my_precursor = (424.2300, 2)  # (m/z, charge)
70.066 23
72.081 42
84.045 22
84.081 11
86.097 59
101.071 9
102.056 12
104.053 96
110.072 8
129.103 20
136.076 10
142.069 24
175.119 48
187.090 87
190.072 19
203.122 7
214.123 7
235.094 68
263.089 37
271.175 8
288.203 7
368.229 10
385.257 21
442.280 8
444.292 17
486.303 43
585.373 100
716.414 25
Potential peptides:
- MMVTPLR - 99%
Modifications: none
Elemental formula: C36H66N10O9S2
Calculated mass: 846.4456 Da
Mass error: -0.1 ppm
Share of listed intensity explained: 69%
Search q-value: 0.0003
Observed mass: 846.445 Da
Residues the ladder does not order: none
Annotation: 70.066 = immonium P; 72.081 = immonium V; 86.097 = immonium L/I; 104.053 = immonium M; 175.119 = y1; 235.094 = a2; 263.089 = b2; 271.175 = y2-NH3; 288.203 = y2; 368.229 = y3-NH3; 385.257 = y3; 486.303 = y4; 585.373 = y5; 716.414 = y6

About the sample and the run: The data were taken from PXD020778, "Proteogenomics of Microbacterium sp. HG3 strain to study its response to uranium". Source species: Microbacterium sp. Recorded for this sample: strain: HG3. Proteins were subjected to digestion with trypsin. Acquisition was done on Q Exactive HF.